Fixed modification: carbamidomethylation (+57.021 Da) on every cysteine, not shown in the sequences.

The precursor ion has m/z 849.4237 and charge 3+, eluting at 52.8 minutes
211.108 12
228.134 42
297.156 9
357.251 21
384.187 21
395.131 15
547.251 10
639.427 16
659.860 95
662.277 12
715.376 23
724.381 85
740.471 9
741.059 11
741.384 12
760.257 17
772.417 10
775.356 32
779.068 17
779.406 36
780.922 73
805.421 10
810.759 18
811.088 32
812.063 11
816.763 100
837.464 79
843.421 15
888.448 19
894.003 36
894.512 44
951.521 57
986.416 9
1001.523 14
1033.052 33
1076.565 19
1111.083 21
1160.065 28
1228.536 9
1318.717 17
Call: LNS(ph)SYDLLIEPQSHETPGKPLK
Est. probability: 90%
Alternatives: LNSS(ph)YDLLIEPQSHETPGKPLK (5%)
These differ only in where the modification sits.
Elemental formula: C110H177N28O39P; Calculated monoisotopic mass: 2545.2465 Da; Intensity explained: 87%; Bonds covered: 12 of 21; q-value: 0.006; Source protein: Pre-mRNA-splicing factor ATP-dependent RNA helicase-like protein cdc28 (cdc28, Q10752); Species: Schizosaccharomyces pombe; Measured neutral mass: 2545.249 Da
Labelled peaks for the first candidate:
816.76 → precursor-H3PO4 3+
659.86 → y12 2+
724.38 → y13 2+
837.46 → y15 2+
780.92 → y14 2+
951.52 → y17 2+
894.51 → y16 2+ iso1
228.13 → b2
894.00 → y16 2+
1033.05 → y18 2+
775.36 → b7-H3PO4
1160.07 → y20 2+
715.38 → y13-H2O 2+
357.25 → y3
1111.08 → y20-H3PO4 2+
384.19 → b4-H3PO4
1076.57 → y19 2+
888.45 → b8-H3PO4
1318.72 → y12
760.26 → b6
639.43 → y6
395.13 → b3
843.42 → precursor-H2O 3+
1001.52 → b9-H3PO4
662.28 → b6-H3PO4
211.11 → b2-NH3
547.25 → b5-H3PO4
772.42 → y14-NH3 2+
1228.54 → b10
740.47 → y7
986.42 → b8
297.16 → b3-H3PO4

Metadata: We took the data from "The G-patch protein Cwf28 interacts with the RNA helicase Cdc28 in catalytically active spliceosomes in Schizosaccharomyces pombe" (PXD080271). Sampled organism(s): Schizosaccharomyces pombe. The study asks which proteins associate with the essential fission yeast G-patch protein Cwf28, to place it within the spliceosome. Native Cwf28-containing complexes were isolated by tandem affinity purification from a TAP-tagged strain and identified by LC-MS/MS. Two biological replicates were each measured in technical duplicate, with no control pulldown. Sample conditions: strain: h- cwf28-TAP::KanMX4; genotype: Cwf28 C-terminally TAP-tagged; material: tandem affinity purification eluate from cells; treatment: bait: Cwf28-TAP; medium: YE + 5S, 32 °C; extract: tandem affinity purification, tryptic digest. Digestion of the proteins employed trypsin. Recorded with HCD fragmentation (instrument: LTQ Orbitrap Elite).